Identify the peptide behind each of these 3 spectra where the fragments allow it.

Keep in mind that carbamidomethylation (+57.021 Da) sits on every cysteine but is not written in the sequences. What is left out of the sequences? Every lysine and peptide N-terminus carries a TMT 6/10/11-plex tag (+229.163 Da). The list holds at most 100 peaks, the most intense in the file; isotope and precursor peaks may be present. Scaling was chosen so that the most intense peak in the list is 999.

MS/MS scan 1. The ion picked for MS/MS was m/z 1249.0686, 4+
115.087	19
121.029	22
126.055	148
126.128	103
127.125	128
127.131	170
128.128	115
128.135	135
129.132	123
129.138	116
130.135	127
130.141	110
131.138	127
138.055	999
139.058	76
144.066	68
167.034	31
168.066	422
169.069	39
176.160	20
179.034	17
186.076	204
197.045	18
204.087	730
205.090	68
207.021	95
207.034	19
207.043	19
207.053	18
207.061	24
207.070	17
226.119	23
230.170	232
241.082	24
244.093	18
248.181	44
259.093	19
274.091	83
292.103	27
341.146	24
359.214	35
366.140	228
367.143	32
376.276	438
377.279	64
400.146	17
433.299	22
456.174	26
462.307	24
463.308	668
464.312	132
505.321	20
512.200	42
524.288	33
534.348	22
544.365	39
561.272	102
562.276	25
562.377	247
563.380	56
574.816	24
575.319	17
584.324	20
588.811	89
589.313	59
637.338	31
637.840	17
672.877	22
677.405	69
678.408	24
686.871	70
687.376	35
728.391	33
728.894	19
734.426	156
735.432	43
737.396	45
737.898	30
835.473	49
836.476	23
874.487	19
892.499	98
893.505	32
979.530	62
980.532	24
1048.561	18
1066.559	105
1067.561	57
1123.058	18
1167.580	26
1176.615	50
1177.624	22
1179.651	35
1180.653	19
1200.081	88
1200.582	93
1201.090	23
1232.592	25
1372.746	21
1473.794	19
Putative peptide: no confident match

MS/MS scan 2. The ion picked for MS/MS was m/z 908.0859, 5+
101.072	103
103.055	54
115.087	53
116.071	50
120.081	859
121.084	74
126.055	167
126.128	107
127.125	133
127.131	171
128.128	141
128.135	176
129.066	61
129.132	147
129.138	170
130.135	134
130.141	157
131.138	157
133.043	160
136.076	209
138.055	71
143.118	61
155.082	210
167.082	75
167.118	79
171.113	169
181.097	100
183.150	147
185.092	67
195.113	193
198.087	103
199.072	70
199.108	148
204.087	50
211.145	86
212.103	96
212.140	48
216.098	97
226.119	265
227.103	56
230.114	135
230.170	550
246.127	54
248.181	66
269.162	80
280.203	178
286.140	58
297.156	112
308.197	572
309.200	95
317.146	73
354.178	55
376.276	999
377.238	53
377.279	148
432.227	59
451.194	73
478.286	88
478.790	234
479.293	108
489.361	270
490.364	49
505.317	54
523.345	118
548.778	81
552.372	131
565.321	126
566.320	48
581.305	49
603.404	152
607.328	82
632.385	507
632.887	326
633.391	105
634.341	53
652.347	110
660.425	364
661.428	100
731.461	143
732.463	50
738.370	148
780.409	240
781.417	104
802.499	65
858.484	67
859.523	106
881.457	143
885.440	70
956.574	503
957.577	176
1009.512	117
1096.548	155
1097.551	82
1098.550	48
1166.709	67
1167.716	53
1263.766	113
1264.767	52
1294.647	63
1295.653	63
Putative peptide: no reliable match

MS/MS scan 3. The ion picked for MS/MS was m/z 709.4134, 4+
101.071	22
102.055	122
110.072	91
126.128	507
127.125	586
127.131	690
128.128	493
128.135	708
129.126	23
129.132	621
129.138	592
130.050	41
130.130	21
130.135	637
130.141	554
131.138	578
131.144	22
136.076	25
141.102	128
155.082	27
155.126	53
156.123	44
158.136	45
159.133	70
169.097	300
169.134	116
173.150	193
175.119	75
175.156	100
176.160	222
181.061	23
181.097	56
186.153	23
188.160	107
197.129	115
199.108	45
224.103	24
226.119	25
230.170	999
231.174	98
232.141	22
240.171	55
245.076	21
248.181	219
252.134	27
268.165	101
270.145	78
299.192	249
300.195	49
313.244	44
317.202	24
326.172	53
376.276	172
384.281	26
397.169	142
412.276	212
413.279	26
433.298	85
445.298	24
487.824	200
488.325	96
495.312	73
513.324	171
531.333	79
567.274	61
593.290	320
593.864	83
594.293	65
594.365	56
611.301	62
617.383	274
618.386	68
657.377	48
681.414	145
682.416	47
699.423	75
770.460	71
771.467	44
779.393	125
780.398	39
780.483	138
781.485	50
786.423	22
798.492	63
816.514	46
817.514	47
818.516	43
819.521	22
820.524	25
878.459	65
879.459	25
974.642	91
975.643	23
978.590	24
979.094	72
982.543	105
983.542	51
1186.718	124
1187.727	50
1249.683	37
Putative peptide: no reliable match

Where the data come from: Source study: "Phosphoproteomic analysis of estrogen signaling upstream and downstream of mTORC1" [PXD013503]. The specimen is from Homo sapiens. The measurements were made on Q Exactive.